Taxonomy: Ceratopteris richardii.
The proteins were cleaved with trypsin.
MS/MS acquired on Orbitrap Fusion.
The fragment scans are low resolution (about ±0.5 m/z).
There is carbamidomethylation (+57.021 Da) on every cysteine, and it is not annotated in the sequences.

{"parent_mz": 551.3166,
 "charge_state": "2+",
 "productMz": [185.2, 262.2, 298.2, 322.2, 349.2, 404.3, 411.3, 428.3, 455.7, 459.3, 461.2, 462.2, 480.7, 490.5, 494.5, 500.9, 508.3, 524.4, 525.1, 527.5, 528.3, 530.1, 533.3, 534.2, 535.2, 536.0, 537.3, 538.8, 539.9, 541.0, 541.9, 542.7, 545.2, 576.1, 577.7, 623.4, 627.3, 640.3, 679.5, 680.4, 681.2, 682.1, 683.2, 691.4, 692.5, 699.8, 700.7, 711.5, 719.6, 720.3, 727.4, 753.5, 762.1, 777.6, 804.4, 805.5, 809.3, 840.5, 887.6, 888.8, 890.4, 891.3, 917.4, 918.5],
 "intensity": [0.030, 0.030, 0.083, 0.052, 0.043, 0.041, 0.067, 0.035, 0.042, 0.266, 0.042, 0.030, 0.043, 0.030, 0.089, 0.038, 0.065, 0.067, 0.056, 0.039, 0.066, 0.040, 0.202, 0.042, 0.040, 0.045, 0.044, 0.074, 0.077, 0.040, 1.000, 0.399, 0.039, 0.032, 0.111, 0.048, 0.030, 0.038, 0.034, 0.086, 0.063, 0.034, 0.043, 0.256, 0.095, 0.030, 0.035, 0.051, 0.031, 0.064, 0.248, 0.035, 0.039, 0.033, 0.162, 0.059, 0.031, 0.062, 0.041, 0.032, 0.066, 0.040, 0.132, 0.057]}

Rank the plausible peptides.
ALLINDLSSR
Confidence: almost certain
Other possibilities: none

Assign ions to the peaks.
185.2 b2
262.2 y2
298.2 b3
349.2 y3
411.3 b4
459.3 y8++
508.3 b5-NH3
541.9 precursor-H2O++
623.4 b6-NH3
640.3 b6
691.4 y6
692.5 y6 13C
753.5 b7
804.4 y7
805.5 y7 13C
840.5 b8
917.4 y8
918.5 y8 13C

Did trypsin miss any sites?
None present.

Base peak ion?
That peak, m/z 541.9, is precursor-H2O++: the whole peptide after loss of water.